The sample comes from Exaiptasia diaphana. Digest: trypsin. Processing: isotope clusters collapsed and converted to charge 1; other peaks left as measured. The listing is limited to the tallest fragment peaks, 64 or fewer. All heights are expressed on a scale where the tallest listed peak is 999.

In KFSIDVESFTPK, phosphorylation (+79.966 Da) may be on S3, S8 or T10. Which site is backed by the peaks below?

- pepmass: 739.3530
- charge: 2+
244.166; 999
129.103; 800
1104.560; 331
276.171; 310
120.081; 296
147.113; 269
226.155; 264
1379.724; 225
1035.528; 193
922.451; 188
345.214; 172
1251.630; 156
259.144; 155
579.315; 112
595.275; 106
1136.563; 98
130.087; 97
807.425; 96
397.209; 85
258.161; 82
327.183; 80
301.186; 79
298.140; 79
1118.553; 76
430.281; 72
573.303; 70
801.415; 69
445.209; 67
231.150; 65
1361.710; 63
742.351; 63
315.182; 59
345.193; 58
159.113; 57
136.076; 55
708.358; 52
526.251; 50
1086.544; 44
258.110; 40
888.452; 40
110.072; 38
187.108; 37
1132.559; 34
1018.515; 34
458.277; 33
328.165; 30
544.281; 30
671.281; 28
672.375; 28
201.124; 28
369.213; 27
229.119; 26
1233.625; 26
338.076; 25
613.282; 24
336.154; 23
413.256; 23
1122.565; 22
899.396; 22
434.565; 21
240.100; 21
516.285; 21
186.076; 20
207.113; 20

ion(s): y5 at 579.315, y7 at 807.425 and y8 at 922.451 | fits: S3 | does not fit: S8. What is seen for y3 at 345.214, y5 at 579.315 and y8 at 922.451 fits S3 and does not fit T10. The site is S3, that is, KFS[Phospho]IDVESFTPK.

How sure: 99%
Labelled peaks:
  120.081 imm F
  129.103 y1-H2O
  130.087 y1-NH3
  147.113 y1
  201.124 int. ID-CO
  226.155 y2-H2O
  229.119 int. ID
  244.166 y2
  258.161 b2-H2O
  259.144 b2-NH3
  276.171 b2
  336.154 int. SFT
  345.193 b3-H3PO4
  345.214 y3
  458.277 b4-H3PO4
  573.303 b5-H3PO4
  579.315 y5
  671.281 b5
  672.375 b6-H3PO4
  708.358 y6
  801.415 b7-H3PO4
  807.425 y7
  888.452 b8-H3PO4
  899.396 b7
  922.451 y8
  1018.515 y9-NH3
  1035.528 y9
  1104.560 y10-H3PO4
  1136.563 b10-H3PO4
  1233.625 b11-H3PO4
  1251.630 y11-H3PO4